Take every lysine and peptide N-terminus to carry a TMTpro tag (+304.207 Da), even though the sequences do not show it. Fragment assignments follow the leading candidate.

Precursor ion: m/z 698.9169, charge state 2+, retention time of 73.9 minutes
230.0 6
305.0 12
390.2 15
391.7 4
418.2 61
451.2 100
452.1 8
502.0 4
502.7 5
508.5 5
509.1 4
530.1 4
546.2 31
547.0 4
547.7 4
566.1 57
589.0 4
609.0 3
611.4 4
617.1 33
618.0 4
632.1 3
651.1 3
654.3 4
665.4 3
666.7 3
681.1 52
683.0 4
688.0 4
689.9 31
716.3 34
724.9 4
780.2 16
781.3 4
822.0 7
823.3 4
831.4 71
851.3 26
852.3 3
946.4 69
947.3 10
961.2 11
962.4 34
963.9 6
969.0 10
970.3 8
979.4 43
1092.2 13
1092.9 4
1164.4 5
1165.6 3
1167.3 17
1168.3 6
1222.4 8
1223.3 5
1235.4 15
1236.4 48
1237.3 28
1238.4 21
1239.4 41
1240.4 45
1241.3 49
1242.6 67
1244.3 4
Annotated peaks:
- y1, 451.2
- y2, 566.1
- y3, 681.1
- y4, 780.2
- y5, 851.3
- y6, 979.4
- b1, 418.2
- b2, 546.2
- b3, 617.1
- b4, 716.3
- b5, 831.4
- b6, 946.4
- y6-17, 962.4
- a1, 390.2
- precursor-18(2+), 689.9
- y1 iso1, 452.1
- b3 iso1, 618.0
- y4 iso1, 781.3
- y5 iso1, 852.3
- b6 iso1, 947.3
Putative IDs:
1) IQAVDDK	very high, 99%
Molecular formula: C49[13C]14H107N11[15N]4O19; Calculated mass: 1395.8219 Da; Share of listed intensity explained: 57%; Cleavages seen: 6 of 6; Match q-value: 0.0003; Observed mass: 1395.819 Da; Order not fixed by the main ion series: none

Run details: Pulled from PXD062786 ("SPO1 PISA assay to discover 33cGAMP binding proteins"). Source species: Bacillus phage SPO1. The protease used was trypsin. For these measurements the instrument was Orbitrap Eclipse and fragmentation was done by CID. Fragment tolerance: 0.5 m/z.